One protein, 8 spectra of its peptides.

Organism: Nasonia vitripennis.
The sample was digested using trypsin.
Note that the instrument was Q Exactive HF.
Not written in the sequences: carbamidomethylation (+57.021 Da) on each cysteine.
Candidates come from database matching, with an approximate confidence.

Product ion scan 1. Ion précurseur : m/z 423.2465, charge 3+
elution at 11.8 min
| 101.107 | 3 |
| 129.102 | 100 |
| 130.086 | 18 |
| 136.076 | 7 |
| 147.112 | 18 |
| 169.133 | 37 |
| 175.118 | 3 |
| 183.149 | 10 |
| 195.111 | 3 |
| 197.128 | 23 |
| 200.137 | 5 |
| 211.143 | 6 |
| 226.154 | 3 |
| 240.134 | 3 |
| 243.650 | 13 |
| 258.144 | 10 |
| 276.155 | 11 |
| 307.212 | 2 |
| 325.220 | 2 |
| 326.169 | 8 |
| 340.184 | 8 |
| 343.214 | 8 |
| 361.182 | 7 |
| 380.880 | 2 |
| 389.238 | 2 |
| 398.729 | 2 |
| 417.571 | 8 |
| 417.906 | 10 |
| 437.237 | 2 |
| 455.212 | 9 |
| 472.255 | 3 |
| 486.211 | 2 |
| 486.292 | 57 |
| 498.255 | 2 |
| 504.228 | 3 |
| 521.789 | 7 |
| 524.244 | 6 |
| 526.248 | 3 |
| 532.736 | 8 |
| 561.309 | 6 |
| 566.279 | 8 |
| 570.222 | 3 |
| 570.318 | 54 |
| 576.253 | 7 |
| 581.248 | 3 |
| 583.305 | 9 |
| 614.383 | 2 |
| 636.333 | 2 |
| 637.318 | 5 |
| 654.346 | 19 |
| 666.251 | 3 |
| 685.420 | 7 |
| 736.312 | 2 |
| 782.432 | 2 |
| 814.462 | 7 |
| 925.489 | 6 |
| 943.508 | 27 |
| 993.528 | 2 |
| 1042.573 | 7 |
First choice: KPVEEAKPLEK (confidence 0.99)
Marked peaks:
101.11	a1
129.10	y1-H2O
130.09	y1-NH3
147.11	y1
169.13	internal PV-CO
183.15	internal PL-CO
197.13	internal PV
200.14	internal AK
211.14	internal PL
226.15	b2
243.65	y4^2
258.14	y2-H2O
276.16	y2
307.21	b3-H2O
325.22	b3
326.17	internal PVE
340.18	internal PLE
343.21	y6^2
389.24	y3
398.73	y7-H2O^2
417.57	precursor-NH3^3
417.91	precursor-NH3^3 13C
437.24	b4-NH3
455.21	internal PVEE
472.26	y8^2
486.29	y4
521.79	y9^2
526.25	internal PVEEA
561.31	b10^2
566.28	b5-NH3
570.32	y10^2
583.31	b5
614.38	y5
636.33	b6-H2O
637.32	b6-NH3
654.35	b6
685.42	y6
782.43	b7
814.46	y7
925.49	y8-H2O
943.51	y8
1042.57	y9

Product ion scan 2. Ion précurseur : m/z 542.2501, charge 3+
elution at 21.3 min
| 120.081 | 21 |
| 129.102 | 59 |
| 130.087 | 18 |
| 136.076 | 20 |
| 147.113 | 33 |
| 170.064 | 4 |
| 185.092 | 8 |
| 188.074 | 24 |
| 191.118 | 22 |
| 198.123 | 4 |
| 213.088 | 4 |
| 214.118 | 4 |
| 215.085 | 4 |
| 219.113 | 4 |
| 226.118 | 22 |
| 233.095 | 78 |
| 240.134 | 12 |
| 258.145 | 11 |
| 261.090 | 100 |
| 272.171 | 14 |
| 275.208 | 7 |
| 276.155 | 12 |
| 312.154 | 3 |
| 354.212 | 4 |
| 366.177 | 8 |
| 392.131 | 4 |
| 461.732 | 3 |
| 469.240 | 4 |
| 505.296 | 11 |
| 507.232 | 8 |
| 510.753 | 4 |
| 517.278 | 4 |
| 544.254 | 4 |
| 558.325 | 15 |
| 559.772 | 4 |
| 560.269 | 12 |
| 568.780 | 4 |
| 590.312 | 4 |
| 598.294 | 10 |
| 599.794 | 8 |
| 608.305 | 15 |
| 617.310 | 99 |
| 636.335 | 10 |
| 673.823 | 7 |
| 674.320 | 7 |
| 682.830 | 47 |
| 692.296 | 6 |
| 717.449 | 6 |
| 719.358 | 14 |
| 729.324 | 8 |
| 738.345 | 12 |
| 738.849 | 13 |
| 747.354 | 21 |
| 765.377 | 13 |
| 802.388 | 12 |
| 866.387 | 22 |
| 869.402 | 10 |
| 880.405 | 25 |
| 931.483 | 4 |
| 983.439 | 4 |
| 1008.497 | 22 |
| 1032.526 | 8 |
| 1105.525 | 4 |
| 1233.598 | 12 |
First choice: MEMPQKDEMTKEK (confidence 0.99)
Marked peaks:
129.10	y1-H2O
130.09	y1-NH3
147.11	y1
198.12	internal PQ-CO
226.12	internal PQ
233.10	a2
258.15	y2-H2O
261.09	b2
276.16	y2
354.21	internal PQK
392.13	b3
469.24	internal PQKD
505.30	y4
559.77	y9-H2O^2
560.27	y9-NH3^2
568.78	y9^2
608.31	y10-H2O^2
617.31	y10^2
636.34	y5
673.82	y11-H2O^2
674.32	y11-NH3^2
682.83	y11^2
729.32	internal PQKDEM
738.35	y12-H2O^2
738.85	y12-H2O^2 13C
747.35	y12^2
765.38	y6
880.41	y7
1008.50	y8
1233.60	y10

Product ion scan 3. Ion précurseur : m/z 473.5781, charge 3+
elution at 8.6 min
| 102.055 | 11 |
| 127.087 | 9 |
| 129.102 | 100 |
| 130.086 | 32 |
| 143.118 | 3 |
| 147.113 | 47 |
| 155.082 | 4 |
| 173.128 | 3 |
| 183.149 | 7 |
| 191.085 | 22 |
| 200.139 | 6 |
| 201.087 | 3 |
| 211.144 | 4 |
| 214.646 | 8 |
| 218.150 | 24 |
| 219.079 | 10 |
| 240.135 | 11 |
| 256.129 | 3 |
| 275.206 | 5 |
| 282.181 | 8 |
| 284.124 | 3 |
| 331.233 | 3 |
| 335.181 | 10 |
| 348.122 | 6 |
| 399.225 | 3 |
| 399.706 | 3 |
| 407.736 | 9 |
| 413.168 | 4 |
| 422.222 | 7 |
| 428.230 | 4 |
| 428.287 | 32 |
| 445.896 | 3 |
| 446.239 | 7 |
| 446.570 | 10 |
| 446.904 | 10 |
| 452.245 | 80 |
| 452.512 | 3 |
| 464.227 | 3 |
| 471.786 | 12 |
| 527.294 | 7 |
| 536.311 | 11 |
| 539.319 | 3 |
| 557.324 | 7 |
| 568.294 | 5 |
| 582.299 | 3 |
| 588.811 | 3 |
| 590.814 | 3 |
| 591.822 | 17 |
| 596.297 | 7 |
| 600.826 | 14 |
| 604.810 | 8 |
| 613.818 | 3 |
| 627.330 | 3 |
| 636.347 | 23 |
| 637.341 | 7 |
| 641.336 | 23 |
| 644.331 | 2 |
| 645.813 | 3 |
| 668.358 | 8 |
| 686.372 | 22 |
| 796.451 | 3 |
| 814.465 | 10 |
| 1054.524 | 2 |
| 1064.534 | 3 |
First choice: M(+15.99)AEEKKEEPLAK (confidence 0.99)
Marked peaks:
102.06	imm. E
129.10	y1-H2O
130.09	y1-NH3
147.11	y1
155.08	b2-CH4SO
183.15	internal PL-CO
191.09	a2
200.14	y2-H2O
201.09	internal AE
211.14	internal PL
214.65	y4^2
218.15	y2
219.08	b2
282.18	internal PLA
284.12	b3-CH4SO
331.23	y3
335.18	y6-NH3^2
348.12	b3
399.23	y7-NH3^2
407.74	y7^2
413.17	b4-CH4SO
428.29	y4
452.25	precursor-CH4SO^3
471.79	y8^2
527.29	y9-H2O^2
536.31	y9^2
539.32	y5-H2O
557.32	y5
591.82	y10-H2O^2
600.83	y10^2
627.33	y11-H2O^2
636.35	y11^2
668.36	y6-H2O
686.37	y6
796.45	y7-H2O
814.47	y7

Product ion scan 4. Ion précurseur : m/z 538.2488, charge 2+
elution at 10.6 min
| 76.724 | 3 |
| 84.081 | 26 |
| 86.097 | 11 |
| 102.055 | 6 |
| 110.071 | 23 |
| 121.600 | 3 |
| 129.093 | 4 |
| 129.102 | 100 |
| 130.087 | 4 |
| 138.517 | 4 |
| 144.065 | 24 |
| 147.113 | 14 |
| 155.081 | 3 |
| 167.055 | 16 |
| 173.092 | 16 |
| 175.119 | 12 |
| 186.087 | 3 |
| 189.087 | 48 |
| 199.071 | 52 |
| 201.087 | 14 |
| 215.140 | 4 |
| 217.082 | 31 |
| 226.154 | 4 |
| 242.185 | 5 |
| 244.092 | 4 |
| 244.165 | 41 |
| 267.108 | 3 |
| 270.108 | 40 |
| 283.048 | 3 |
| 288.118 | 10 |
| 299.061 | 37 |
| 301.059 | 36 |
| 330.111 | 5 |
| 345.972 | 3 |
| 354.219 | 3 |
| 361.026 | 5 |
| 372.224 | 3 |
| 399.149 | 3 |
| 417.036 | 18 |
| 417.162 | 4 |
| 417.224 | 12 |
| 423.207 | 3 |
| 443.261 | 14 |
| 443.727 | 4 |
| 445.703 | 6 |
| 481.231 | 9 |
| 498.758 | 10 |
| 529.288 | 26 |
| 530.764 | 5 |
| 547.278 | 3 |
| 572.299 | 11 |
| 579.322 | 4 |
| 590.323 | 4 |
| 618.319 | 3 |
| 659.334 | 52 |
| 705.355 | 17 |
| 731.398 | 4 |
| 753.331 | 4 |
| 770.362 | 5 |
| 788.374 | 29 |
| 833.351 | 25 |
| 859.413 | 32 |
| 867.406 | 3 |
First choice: DTAESEAQPK (confidence 0.99)
Marked peaks:
84.08	imm. K-NH3
102.06	imm. E
129.10	y1-H2O
130.09	y1-NH3
147.11	y1
155.08	internal TA-H2O
173.09	internal TA
189.09	a2
199.07	b2-H2O
201.09	internal AE
217.08	b2
226.15	y2-H2O
244.17	y2
270.11	b3-H2O
288.12	b3
372.22	y3
399.15	b4-H2O
417.16	b4
443.26	y4
572.30	y5
659.33	y6
770.36	y7-H2O
788.37	y7
859.41	y8

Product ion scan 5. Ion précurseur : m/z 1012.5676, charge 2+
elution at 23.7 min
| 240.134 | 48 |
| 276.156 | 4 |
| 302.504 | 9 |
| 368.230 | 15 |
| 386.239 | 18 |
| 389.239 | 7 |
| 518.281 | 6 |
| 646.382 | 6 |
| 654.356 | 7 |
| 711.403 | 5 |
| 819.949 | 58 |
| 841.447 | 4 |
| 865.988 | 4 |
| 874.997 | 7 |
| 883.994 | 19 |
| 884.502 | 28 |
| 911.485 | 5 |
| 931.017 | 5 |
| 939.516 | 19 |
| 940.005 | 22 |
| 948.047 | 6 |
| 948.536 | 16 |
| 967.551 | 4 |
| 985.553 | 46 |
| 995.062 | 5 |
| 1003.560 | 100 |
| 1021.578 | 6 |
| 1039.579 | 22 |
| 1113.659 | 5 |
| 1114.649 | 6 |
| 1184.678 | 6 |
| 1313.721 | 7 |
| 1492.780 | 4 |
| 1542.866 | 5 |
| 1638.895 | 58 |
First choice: EKKPVEEAKPLEKELEK (confidence 0.99)
Marked peaks:
240.13	b2-H2O
276.16	y2
368.23	b3-H2O
386.24	b3
389.24	y3
518.28	y4
646.38	y5
711.40	b6
819.95	y14^2
865.99	b15-H2O^2
875.00	b15^2
883.99	y15^2
884.50	y15^2 13C
911.49	b8
939.52	b16^2
948.05	y16^2
967.55	y8-H2O
985.55	y8
1003.56	precursor-H2O^2
1021.58	b9-H2O
1039.58	b9
1113.66	y9
1184.68	y10
1313.72	y11
1638.90	y14

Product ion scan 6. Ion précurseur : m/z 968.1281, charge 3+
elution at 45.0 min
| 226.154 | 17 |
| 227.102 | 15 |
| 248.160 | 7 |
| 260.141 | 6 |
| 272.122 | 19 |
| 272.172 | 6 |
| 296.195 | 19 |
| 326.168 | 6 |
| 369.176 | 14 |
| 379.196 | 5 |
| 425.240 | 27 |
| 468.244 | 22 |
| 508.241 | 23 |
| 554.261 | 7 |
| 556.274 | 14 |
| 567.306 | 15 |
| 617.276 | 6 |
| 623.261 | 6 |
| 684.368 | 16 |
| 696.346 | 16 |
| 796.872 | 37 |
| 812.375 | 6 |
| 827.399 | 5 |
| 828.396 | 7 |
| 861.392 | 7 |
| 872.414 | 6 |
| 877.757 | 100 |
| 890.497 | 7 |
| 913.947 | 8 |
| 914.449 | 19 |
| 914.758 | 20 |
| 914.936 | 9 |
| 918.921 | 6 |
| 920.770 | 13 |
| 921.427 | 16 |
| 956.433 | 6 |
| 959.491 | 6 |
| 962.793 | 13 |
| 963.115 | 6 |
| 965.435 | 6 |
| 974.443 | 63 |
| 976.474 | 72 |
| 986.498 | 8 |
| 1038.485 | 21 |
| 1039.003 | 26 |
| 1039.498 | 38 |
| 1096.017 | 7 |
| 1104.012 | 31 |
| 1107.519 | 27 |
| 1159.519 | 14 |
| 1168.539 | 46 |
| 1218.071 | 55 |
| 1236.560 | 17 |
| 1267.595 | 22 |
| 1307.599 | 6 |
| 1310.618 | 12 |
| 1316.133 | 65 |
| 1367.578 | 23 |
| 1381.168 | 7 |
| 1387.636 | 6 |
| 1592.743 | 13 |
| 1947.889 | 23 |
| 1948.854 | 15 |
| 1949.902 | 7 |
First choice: AAEPVVEMKPEEPKMEMPQKDEMTK (confidence 0.99)
Marked peaks:
226.15	internal KP
227.10	internal EP
248.16	y2
260.14	internal MK
272.12	b3
296.20	internal PVV
326.17	internal EPV
369.18	b4
379.20	y3
425.24	internal EPVV
468.24	b5
508.24	y4
554.26	y9^2
556.27	internal PVVEM
567.31	b6
617.28	internal PKMEM
623.26	y5
684.37	internal PVVEMK
696.35	b7
796.87	y13^2
827.40	b8
861.39	y14^2
877.76	y22^3
920.77	y23^3
965.44	y16-H2O^2
974.44	y16^2
976.47	y8
1038.49	y17^2
1104.01	y18^2
1107.52	y9
1159.52	y19-H2O^2
1168.54	y19^2
1218.07	y20^2
1236.56	y10
1267.60	y21^2
1307.60	y22-NH3^2
1310.62	b12
1316.13	y22^2
1367.58	y11
1592.74	y13
1947.89	y16

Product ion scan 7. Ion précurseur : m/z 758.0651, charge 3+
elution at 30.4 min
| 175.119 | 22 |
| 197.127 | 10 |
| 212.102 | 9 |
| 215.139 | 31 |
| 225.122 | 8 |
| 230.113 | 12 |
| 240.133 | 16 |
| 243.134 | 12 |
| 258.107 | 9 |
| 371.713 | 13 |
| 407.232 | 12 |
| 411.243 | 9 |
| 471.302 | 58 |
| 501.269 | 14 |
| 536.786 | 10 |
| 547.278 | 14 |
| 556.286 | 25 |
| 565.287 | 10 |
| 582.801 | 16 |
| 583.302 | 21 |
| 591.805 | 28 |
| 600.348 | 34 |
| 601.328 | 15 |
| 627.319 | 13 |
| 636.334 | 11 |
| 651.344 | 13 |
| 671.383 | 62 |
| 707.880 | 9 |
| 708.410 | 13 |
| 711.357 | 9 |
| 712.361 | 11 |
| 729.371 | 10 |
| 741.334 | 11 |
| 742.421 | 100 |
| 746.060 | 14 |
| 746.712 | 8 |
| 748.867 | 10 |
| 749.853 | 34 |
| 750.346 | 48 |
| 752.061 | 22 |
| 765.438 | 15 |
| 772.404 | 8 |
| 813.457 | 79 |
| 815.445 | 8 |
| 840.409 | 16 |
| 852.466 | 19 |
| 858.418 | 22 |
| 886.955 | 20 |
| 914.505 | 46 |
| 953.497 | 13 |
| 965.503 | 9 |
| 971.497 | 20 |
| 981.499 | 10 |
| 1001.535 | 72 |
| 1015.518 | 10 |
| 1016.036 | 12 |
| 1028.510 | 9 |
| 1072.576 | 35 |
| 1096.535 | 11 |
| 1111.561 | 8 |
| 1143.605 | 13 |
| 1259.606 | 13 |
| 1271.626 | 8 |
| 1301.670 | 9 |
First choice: EIEKTQEIGTAASTAAAEPAKR (confidence 0.99)
Marked peaks:
175.12	y1
212.10	internal TQ-H2O
215.14	a2
225.12	b2-H2O
230.11	internal TQ
243.13	b2
371.71	y7^2
407.23	y8^2
471.30	y4
501.27	y10^2
536.79	y11^2
556.29	b10-H2O^2
565.29	b10^2
583.30	b5-H2O
591.81	b11-H2O^2
600.35	y5
601.33	b5
627.32	b12-H2O^2
636.33	b12^2
651.34	y14^2
671.38	y6
707.88	y15^2
711.36	b6-H2O
712.36	b6-NH3
729.37	b6
742.42	y7
752.06	precursor-H2O^3
772.40	y16^2
813.46	y8
840.41	b7-H2O
858.42	b7
886.96	y18^2
914.51	y9
953.50	b8-H2O
971.50	b8
1001.54	y10
1015.52	y20^2
1028.51	b9
1072.58	y11
1111.56	b10-H2O
1143.61	y12
1271.63	b12
1301.67	y14
Likely co-fragmented peptide: QEYDESGPSIVHR/2 at m/z 758.86, with b2 258.11, y3 411.24, y6 708.41, y7 765.44, y8 852.47, y10 1096.54, y11 1259.61

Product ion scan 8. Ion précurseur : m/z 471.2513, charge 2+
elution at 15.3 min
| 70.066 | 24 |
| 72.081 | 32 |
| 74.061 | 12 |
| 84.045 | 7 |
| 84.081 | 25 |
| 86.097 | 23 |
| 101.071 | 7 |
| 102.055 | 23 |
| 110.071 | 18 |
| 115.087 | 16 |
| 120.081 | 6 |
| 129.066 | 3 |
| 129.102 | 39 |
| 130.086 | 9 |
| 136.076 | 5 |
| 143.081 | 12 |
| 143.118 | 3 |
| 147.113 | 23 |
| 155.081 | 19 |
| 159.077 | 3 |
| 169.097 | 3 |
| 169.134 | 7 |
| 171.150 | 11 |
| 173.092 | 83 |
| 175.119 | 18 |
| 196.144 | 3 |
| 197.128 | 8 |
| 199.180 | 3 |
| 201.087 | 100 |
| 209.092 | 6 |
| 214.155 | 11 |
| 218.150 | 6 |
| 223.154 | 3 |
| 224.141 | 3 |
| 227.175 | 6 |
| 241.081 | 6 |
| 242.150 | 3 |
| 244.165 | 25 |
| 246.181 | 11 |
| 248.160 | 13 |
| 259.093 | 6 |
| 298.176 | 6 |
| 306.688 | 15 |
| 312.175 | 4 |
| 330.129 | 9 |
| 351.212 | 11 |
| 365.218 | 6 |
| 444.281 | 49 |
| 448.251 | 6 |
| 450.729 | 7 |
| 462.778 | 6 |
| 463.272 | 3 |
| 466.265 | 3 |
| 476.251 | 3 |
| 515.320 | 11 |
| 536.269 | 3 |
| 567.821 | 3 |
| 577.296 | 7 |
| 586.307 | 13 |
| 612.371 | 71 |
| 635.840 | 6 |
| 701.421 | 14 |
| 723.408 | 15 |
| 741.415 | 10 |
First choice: AEEPAPVTK (confidence 0.99)
Marked peaks:
70.07	imm. P
72.08	imm. V
74.06	imm. T
84.05	imm. E-H2O
84.08	imm. K-NH3
102.06	imm. E
129.10	y1-H2O
130.09	y1-NH3
147.11	y1
169.10	internal PA
169.13	internal PV-CO
173.09	a2
197.13	internal PV
201.09	b2
241.08	internal EE-H2O
248.16	y2
259.09	internal EE
298.18	y6-NH3^2
306.69	y6^2
330.13	b3
365.22	internal PAPV
444.28	y4
466.27	internal PAPVT
515.32	y5
612.37	y6
723.41	y7-H2O
741.42	y7

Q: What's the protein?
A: Uncharacterized protein (A0A7M7IMA8).

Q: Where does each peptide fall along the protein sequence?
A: MAEEKKEEPLAK (55-66), EKKPVEEAKPLEKELEK (224-240), KPVEEAKPLEK (226-236), EIEKTQEIGTAASTAAAEPAKR (297-318), DTAESEAQPK (319-328), AAEPVVEMKPEEPKMEMPQKDEMTK (427-451), MEMPQKDEMTKEK (441-453), AEEPAPVTK (510-518).

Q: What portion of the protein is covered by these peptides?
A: Sequence coverage: 97/524 residues, 19%.